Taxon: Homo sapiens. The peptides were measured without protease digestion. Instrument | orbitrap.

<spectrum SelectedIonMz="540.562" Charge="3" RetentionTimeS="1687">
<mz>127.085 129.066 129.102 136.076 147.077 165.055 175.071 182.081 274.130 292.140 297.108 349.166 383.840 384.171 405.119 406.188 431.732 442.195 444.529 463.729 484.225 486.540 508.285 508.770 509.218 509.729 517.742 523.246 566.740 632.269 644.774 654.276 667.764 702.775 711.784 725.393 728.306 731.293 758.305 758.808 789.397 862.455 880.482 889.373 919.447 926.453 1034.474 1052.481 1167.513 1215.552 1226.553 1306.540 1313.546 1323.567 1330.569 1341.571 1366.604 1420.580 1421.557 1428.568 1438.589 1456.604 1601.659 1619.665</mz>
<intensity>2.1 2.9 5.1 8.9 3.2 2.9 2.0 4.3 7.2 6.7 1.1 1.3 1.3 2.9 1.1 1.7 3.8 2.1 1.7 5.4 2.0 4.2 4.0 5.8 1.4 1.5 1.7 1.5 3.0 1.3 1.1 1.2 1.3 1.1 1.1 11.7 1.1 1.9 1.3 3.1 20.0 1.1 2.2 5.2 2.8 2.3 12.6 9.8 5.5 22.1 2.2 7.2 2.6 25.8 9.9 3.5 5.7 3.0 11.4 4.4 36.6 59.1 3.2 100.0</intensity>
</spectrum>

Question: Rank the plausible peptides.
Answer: SSDDRRGDRYDDY
Confidence: confident, 99%

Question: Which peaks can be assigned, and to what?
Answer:
immonium Y	136.076
a2	147.077
b2	175.071
y1	182.081
y2	297.108
b4	405.119
b9++	523.246
y5	731.293
y12-NH3++	758.305
b8	889.373
y9	1215.552
b11-NH3	1306.540
y10-NH3	1313.546
b11	1323.567
y10	1330.569
b12-H2O	1420.580
b12-NH3	1421.557
y11-NH3	1428.568
b12	1438.589
precursor	1619.665

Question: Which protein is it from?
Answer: RNA-binding protein 5 (RBM5, P52756), residues 42 to 54.

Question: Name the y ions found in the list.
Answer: y1, y2, y5, y9 and y10.

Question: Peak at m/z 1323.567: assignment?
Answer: m/z 1323.567 is identified as b11, representing the first 11 residues (SSDDRRGDRYD), charge 1+.